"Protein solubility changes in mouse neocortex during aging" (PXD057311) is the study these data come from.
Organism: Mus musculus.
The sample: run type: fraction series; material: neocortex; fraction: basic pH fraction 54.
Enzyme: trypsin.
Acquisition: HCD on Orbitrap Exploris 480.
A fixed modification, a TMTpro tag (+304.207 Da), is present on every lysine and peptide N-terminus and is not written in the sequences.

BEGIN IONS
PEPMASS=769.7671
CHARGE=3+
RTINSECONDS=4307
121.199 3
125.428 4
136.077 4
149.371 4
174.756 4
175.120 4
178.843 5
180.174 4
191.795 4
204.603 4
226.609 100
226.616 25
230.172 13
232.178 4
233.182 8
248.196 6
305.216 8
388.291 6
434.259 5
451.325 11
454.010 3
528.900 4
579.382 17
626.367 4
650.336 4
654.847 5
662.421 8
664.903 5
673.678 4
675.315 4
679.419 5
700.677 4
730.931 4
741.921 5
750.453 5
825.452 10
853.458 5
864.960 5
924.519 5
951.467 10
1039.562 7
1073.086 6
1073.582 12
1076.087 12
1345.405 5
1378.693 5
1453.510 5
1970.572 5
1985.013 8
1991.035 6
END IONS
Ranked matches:
- ESESVDKVMDQK: 0.99
Elemental formula: C80[13C]21H170N18[15N]6O33S
Explained intensity: 20%
Bond coverage: 7 of 11
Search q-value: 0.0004
From protein: Heterogeneous nuclear ribonucleoprotein D0 (Hnrnpd, Q60668)
Protein positions: 147-158
Explained peaks:
whole tag: 305.216
b1: 434.259
y1: 451.325
y2: 579.382
b3: 650.336
b8 2+: 741.921
y4: 825.452
b10 2+: 864.960
y5: 924.519
b6: 951.467